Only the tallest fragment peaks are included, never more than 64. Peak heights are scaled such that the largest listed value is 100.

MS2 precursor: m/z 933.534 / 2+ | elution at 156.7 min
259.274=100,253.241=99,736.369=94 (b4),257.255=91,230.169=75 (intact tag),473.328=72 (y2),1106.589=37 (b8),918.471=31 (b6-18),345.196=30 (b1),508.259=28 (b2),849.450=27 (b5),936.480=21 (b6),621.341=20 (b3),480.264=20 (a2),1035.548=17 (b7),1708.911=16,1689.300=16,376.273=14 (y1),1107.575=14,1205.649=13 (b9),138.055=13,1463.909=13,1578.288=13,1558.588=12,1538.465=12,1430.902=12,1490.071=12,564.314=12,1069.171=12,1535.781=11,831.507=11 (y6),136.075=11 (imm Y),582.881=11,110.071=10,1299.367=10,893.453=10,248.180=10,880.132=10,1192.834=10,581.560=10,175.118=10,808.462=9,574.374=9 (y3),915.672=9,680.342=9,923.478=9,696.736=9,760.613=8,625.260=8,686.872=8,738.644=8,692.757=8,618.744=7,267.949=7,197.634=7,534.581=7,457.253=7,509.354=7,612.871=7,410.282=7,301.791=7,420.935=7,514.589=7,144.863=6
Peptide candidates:
* [TMT6plex]-DYIDISVAVSTPK[TMT6plex] | secure, 99%
Mods: a TMT 6/10/11-plex tag on the N-terminus and a TMT 6/10/11-plex tag on K13
Molecular formula: C79[13C]8H142N16[15N]2O26
Monoisotopic mass: 1865.0552 Da
Backbone bonds with an ion: 12 of 12
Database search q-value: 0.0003
Taxon: Mytilus galloprovincialis
Precursor neutral mass: 1865.053 Da
Residues whose order the peaks leave open: none

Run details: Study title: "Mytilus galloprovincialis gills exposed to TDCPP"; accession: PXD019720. Organism of origin: Mytilus galloprovincialis. Enzyme: trypsin. MS used: LTQ Orbitrap Elite.